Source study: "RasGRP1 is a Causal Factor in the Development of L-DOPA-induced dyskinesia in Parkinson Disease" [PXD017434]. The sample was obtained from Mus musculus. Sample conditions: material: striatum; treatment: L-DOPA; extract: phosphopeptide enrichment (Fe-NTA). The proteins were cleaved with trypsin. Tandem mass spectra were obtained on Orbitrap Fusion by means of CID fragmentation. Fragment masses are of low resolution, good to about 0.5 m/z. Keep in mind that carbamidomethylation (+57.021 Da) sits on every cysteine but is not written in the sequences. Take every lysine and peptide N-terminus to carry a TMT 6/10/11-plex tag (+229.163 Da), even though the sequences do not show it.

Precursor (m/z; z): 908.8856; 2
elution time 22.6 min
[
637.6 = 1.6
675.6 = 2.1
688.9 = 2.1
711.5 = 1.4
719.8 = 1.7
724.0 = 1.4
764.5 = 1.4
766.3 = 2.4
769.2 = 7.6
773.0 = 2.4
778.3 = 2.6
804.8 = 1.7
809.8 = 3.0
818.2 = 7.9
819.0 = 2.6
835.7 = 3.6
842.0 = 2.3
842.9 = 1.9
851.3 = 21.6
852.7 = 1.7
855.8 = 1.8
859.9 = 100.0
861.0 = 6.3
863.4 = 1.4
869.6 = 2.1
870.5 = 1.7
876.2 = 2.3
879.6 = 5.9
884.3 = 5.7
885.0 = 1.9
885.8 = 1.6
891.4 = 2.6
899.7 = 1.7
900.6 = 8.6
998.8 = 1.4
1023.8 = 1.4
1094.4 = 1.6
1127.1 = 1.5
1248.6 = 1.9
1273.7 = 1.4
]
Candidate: NHRES[Phospho]NSNQCVY (75%) or NHRESNS[Phospho]NQCVY (20%)
The doubt is over which residue is modified.
Annotation, assuming the first:
y7: 884.3
b4: 766.3
parent-H3PO4++: 859.9